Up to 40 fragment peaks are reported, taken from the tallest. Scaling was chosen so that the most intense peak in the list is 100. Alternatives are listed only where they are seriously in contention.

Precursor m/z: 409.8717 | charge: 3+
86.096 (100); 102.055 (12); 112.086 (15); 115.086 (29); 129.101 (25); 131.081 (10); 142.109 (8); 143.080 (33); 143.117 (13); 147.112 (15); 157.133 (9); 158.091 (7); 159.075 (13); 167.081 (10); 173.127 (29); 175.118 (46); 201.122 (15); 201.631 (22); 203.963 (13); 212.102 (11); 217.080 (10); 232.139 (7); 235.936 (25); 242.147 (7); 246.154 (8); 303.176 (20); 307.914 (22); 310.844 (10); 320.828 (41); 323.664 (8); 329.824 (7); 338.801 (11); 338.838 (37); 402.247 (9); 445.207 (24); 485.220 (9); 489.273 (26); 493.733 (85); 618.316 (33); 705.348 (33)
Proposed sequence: AAVPNEEDARR - 0.99
PTMs: none
Matched intensity: 34%
Bonds covered: 6 of 10
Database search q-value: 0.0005
Protein: DUF255 domain-containing protein (NITMOv2_2100, A0A0K2GD45)
Location: 343-353
Species: Nitrospira moscoviensis
Residues whose order the peaks leave open: N5-E6, E7-D8, A9-R10
Assignments: imm. E 102.055; imm. R-NH3 112.086; a2 115.086; b2 143.080; y1-NH3 158.091; y1 175.118; y3++ 201.631; b3 242.147; y5++ 323.664; y7++ 445.207; y8-NH3++ 485.220; y8++ 493.733
Likely also present: LSESVAGR (2+), giving b2 201.122; y2 232.139; y3 303.176; y5 489.273; y6 618.316; y7 705.348

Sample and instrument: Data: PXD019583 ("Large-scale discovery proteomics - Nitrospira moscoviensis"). This one is from Nitrospira moscoviensis. Sample conditions: run type: fraction series; strain: M-1; genome: NZ_CP011801.1; material: cells; medium: NOB mineral salts medium with nitrite; setting: membrane bioreactor, steady state; extract: soluble protein fraction, high pH reversed-phase fractionated; fraction: high pH fraction 1. For digestion, trypsin was used. Analysis was carried out on Q Exactive.